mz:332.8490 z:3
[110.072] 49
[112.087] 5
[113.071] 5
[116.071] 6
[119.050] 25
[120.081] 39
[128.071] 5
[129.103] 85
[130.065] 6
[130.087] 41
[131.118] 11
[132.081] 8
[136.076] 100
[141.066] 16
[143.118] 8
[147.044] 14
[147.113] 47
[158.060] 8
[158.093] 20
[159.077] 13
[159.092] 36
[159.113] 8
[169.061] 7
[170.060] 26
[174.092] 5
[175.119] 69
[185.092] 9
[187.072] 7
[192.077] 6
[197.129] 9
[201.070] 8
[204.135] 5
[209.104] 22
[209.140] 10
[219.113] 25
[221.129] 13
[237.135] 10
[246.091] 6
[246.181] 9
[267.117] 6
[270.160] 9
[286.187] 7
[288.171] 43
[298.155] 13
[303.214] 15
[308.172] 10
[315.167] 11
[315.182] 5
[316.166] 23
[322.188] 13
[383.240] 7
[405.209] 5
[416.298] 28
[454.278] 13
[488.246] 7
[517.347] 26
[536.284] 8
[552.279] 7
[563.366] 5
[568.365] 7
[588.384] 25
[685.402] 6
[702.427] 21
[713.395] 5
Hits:
1. YMNATLKR (0.99)
PTMs: none | Calculated mass: 995.5222 Da | Error: +2.9 ppm | Share of listed intensity explained: 29% | Bonds covered: 6 of 7 | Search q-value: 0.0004 | Protein: BAR/IMD domain-containing adapter protein 2-like 1 (Baiap2l1, Q9DBJ3) | Species: Mus musculus | Order taken from the database: Y1-M2
Fragment matches: 112.087 -> imm(R-NH3), 136.076 -> imm(Y), 158.093 -> y1-NH3, 175.119 -> y1, 267.117 -> a2, 286.187 -> y2-NH3, 303.214 -> y2, 416.298 -> y3, 517.347 -> y4, 588.384 -> y5, 685.402 -> y6-NH3, 702.427 -> y6

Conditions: Sample origin: Mus musculus. Experimental condition: strain: C57BL/6J; material: isolated lung alveolar type 2 cells; genotype: wild type (WT/CreERT). Proteins were proteolysed with trypsin. Precursors were fragmented using HCD; instrument: Q Exactive HF.